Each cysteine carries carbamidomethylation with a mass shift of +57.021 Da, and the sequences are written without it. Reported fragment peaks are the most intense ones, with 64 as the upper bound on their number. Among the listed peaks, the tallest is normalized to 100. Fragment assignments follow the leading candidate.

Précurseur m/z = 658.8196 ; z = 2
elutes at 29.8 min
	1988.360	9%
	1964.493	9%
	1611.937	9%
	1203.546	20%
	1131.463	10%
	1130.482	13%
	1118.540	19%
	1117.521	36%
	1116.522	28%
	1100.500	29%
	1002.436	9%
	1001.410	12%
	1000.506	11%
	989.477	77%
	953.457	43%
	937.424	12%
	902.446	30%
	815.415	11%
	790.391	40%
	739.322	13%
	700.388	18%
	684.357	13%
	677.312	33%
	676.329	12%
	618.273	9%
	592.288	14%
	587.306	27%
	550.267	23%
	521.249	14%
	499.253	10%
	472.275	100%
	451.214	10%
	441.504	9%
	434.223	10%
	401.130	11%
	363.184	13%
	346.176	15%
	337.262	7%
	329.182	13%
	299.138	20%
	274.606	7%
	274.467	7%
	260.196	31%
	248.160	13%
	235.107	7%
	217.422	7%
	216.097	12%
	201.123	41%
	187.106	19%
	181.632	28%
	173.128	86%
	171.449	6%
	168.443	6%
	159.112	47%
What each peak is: y2 +TK at 248.16, y3 +D at 363.18, y4 +A at 434.22, y6 +DQ at 677.31, y7 +I at 790.39, y8 +Y at 953.46, y9 +Y at 1116.52, y10 +S at 1203.55, b2 +LS at 201.12, b3-H2O at 346.18, b8-NH3 at 937.42, a2 at 173.13, y9 iso1 at 1117.52
Best candidate: LSYYIDQADTK (confidence 0.99)
Theoretical neutral mass: 1315.6296 Da
Error: -3.8 ppm
Backbone bonds with an ion: 8 of 10
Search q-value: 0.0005
Source protein: Oxysterol-binding protein homolog 1 (SWH1, P35845)
Location: 311-321
Species: Saccharomyces cerevisiae
Measured neutral mass: 1315.625 Da

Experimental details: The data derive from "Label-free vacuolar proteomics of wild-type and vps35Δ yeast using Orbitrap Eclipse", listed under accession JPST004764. Origin (species): Saccharomyces cerevisiae. Sample conditions: strain: BY4741; material: isolated vacuoles; genotype: wild type; time: stationary phase. Cleavage enzyme: trypsin. Acquired on Orbitrap Eclipse with HCD.